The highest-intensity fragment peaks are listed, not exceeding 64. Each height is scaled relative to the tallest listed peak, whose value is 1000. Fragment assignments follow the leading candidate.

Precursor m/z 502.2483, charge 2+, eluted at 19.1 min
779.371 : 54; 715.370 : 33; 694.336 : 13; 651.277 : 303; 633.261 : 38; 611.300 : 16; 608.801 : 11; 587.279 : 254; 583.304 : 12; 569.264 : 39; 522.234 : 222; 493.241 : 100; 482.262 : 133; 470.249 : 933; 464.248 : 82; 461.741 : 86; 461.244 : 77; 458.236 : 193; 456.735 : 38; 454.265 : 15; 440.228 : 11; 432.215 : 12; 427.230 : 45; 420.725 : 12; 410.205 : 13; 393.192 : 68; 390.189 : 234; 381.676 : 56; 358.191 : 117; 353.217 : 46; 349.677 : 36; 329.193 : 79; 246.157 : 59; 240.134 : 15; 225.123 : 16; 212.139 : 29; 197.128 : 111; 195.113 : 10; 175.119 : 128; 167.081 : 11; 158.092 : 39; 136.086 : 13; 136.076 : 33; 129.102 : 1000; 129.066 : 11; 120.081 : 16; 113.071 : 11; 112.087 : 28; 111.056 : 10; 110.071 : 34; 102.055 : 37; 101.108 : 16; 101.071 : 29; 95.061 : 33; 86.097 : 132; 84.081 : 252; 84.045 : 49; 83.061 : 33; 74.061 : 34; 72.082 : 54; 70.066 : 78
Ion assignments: 175.119 (y1); 246.157 (y2); 393.192 (y3); 522.234 (y4); 651.277 (y5); 779.371 (y6); 390.189 (y6^2+); 225.123 (b2); 353.217 (b3); 482.262 (b4); 611.300 (b5); 158.092 (y1-NH3); 329.193 (y3-CH4SO); 458.236 (y4-CH4SO); 587.279 (y5-CH4SO); 633.261 (y5-H2O); 715.370 (y6-CH4SO); 358.191 (y6-CH4SO^2+); 381.676 (y6-NH3^2+); 464.248 (b4-H2O); 694.336 (b6-CH4SO); 84.045 (a1); 197.128 (a2); 454.265 (a4); 470.249 (parent-CH4SO^2+); 493.241 (parent-H2O^2+); 84.081 (immonium K-NH3); 86.097 (immonium L/I); 101.071 (immonium Q); 101.108 (immonium K); 102.055 (immonium E); 112.087 (immonium R-NH3)
First choice: (pyro)-QLKEEM(ox)AR
Match probability: 0.99
Mods: cyclisation to pyroglutamate on the N-terminus and oxidation on M6
Monoisotopic mass: 1002.4804 Da
Error: +1.6 ppm
Cleavages seen: 6 of 7
Measured neutral mass: 1002.482 Da
Order taken from the database: Q1-L2

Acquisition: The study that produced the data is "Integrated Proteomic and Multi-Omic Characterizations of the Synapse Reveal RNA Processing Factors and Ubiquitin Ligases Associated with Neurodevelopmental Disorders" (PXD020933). The study's record names Homo sapiens and Mus musculus. Conditions of this sample: strain: hiPSC-derived induced neurons; material: induced neurons; time: 3 weeks; extract: postsynaptic density fraction. Digestion: trypsin. MS/MS on Q Exactive, fragmentation by HCD.